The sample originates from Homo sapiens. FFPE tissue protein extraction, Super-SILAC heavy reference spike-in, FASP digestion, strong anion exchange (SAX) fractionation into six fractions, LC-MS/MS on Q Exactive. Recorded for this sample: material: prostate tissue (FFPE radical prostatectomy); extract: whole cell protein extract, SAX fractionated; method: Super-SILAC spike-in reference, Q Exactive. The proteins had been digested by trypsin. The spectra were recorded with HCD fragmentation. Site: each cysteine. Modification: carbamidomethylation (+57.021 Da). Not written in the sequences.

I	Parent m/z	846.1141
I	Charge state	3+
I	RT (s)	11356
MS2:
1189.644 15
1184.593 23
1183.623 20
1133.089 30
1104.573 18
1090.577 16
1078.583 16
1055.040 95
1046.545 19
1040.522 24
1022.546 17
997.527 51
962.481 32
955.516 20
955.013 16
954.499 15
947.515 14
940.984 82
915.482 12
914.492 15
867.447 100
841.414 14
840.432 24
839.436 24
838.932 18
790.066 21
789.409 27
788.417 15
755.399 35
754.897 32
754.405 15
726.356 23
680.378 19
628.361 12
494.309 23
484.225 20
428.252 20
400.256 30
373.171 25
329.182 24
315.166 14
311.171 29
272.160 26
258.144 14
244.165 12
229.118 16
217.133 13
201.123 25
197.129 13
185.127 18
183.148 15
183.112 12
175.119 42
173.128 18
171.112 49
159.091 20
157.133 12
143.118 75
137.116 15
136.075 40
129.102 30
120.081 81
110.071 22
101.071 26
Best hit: GITGVDLFGTTDAVVKHVLEGHDR (very high, 99%)
Molecular formula: C111H178N32O36; Error: +4.9 ppm; Bond coverage: 16 of 23; Protein match: Coatomer subunit alpha (COPA, P53621); Position in protein: 183-206; Residues the ladder does not order: G1-I2, T11-D12, A13-V14, H17-V18, L19-E20, G21-D23
Ions assigned: {"immonium H": 110.07, "immonium F": 120.08, "a2": 143.12, "b2": 171.11, "y1": 175.12, "DL-28 internal": 201.12, "DL internal": 229.12, "a3": 244.17, "TGV internal": 258.14, "b3": 272.16, "b4-18": 311.17, "b4": 329.18, "TGVD internal": 373.17, "a5": 400.26, "b5": 428.25, "y4": 484.23, "y12^2": 680.38, "y6": 726.36, "y14^2": 788.42, "y22^3": 789.41, "y15^2": 838.93, "y15^2 M+1": 839.44, "parent-17^3": 840.43, "y16^2": 867.45, "y17^2": 940.98, "y8": 962.48, "y18^2": 997.53, "b21-18^2": 1046.55, "y19^2": 1055.04, "y9": 1090.58, "y20^2": 1104.57, "y21^2": 1133.09, "y22^2": 1183.62, "y10": 1189.64}